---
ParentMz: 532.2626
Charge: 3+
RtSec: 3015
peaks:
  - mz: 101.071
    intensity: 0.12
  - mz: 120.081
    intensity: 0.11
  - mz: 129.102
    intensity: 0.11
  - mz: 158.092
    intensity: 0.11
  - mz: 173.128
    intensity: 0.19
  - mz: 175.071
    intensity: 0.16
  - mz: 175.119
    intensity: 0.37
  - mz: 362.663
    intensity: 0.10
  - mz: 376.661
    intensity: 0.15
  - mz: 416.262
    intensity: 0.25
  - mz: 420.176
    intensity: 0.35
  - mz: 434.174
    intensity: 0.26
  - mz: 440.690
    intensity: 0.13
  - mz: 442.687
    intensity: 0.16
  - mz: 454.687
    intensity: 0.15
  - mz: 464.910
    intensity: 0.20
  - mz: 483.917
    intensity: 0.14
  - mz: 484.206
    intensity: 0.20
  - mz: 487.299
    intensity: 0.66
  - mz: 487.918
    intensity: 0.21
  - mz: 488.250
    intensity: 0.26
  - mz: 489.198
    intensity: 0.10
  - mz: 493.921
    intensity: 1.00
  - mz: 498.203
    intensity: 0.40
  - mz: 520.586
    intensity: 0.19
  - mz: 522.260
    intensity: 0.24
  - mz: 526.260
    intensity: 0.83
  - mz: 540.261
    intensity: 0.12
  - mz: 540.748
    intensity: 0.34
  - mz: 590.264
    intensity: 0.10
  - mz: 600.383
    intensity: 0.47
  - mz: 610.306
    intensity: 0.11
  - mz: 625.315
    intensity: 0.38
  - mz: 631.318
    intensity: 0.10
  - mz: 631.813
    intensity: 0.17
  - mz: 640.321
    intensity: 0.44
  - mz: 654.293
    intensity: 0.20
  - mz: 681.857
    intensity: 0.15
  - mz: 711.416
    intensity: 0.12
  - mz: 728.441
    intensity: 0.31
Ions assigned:
101.071: Q immonium
158.092: y1-NH3+
175.071: a2+
175.119: y1+
416.262: y3+
464.910: y12+++
487.299: y4+
493.921: y13+++
526.260: prec-H2O+++
540.261: y9++
600.383: y5+
631.318: y11-H2O++
631.813: y11-NH3++
640.321: y11++
711.416: y6-NH3+
728.441: y6+
Sequence: DSISLSPEQLAQLR plus a calcium ion in place of two protons (+37.947 Da), site not determined (confidence 90%)
Protein: Carbonic anhydrase 1 (Ca1, P13634)
Protein positions: 215-228
Neutral mass: 1593.766 Da

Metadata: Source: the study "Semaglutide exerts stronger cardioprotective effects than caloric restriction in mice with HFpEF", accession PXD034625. The material is from Mus musculus. Recorded for this sample: material: blood plasma. Peptides were generated by digestion with trypsin. How were the ions fragmented? By HCD.